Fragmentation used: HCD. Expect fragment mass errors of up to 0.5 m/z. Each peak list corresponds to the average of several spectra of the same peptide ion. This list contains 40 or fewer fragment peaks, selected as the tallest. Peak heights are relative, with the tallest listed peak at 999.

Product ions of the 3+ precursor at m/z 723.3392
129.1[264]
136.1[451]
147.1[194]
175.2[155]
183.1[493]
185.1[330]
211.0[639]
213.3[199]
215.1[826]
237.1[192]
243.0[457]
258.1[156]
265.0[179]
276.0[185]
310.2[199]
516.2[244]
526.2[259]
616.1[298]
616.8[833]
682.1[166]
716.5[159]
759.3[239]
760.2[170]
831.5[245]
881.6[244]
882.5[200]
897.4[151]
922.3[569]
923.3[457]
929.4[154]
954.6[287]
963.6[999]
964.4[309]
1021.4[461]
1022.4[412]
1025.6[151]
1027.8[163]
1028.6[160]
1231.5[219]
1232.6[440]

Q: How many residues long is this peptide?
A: Residues: 17.

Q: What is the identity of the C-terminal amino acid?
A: K, that is, lysine.

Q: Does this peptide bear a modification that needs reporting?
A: No modification to report.

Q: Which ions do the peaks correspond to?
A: 147.1 -> y1 | 276.0 -> y2 | 526.2 -> y4 | 897.4 -> y7 | 1025.6 -> y8 | 716.5 -> y11++ | 831.5 -> y13++ | 963.6 -> y15++ | 1027.8 -> y16++ | 243.0 -> b2 | 129.1 -> y1-H2O | 258.1 -> y2-H2O | 954.6 -> y15-H2O++ | 215.1 -> a2 | 881.6 -> b14-H2O++ or y14++ | 136.1 -> imm. Y

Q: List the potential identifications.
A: LEYTDDDYQKELEHIEK
Reliability: confident

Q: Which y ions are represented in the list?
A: y1, y2, y4, y7, y8, y11, y13, y15 and y16.

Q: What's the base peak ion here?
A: mz=963.6; ion=y15++; description=the last 15 residues (YTDDDYQKELEHIEK), charge 2+

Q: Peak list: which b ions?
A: b2.